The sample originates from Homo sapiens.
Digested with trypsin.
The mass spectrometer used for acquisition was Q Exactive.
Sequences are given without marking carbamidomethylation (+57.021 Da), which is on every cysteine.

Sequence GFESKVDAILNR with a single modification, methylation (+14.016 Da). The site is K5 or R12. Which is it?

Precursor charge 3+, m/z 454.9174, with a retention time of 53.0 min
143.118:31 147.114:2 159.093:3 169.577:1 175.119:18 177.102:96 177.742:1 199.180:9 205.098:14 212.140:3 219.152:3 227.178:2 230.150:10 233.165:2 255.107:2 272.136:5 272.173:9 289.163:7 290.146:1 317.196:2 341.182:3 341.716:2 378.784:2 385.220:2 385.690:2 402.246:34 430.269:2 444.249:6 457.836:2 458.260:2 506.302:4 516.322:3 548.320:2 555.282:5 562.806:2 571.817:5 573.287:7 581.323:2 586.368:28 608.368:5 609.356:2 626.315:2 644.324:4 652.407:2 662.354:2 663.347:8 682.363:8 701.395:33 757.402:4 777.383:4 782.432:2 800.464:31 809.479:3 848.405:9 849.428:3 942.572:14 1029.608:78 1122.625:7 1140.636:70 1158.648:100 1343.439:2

The site turns out to be K5: GFESK[Methyl]VDAILNR. y3 at 402.246, y6 at 701.395 and y7 at 800.464 can be matched with the modification on K5, but not with it on R12.

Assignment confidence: probable
Explained peaks:
| m/z | ion |
|---|---|
| 175.119 | y1 |
| 177.102 | a2 |
| 199.180 | int. IL-CO |
| 205.098 | b2 |
| 212.140 | int. SK[Methyl]-H2O |
| 227.178 | int. IL |
| 230.150 | int. SK[Methyl] |
| 272.136 | y2-NH3 |
| 289.163 | y2 |
| 385.220 | y3-NH3 |
| 402.246 | y3 |
| 444.249 | int. SK[Methyl]VD |
| 458.260 | int. ESK[Methyl]V |
| 506.302 | y9-H2O^2+ |
| 586.368 | y5 |
| 662.354 | b6 |
| 701.395 | y6 |
| 777.383 | b7 |
| 800.464 | y7 |
| 942.572 | y8 |
| 1029.608 | y9 |
| 1140.636 | y10-H2O |
| 1158.648 | y10 |